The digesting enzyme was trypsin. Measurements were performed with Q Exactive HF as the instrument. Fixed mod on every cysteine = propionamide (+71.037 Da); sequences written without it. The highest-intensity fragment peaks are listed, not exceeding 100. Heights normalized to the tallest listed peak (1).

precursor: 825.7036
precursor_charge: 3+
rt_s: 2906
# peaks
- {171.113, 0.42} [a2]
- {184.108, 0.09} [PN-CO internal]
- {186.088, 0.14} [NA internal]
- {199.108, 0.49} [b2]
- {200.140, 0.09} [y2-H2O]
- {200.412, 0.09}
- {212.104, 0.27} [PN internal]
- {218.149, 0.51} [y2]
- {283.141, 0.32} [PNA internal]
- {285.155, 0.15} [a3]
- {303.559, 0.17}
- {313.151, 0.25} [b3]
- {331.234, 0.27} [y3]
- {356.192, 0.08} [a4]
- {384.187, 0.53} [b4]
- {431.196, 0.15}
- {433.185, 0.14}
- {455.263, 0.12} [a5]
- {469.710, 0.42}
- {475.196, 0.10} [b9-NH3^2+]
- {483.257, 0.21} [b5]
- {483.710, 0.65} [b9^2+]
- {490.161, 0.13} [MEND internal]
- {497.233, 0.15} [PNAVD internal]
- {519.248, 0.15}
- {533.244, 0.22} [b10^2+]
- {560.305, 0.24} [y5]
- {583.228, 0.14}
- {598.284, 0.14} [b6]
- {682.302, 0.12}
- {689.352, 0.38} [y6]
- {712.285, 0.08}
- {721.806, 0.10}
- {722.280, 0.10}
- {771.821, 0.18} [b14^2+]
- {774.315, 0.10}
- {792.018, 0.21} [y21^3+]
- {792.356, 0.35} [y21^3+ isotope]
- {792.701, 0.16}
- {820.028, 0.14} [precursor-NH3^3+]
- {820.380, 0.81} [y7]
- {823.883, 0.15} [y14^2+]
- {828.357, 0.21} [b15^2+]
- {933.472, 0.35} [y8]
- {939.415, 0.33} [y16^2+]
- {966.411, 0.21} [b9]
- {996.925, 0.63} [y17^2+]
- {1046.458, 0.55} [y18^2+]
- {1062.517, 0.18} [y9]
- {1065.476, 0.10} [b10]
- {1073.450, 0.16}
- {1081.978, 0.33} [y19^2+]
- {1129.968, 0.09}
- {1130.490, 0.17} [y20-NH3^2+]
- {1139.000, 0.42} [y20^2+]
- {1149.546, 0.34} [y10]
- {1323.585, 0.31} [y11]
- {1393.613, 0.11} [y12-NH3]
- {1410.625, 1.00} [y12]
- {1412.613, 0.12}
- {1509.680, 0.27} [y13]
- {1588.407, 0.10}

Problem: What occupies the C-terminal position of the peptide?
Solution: Lysine, K.

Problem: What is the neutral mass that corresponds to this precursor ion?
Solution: From (m/z − 1.00728) × 3 we get 2474.089 Da.

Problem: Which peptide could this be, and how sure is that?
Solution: TPNAVDGCHVSCSELMENDIAK
Probability correct: 0.98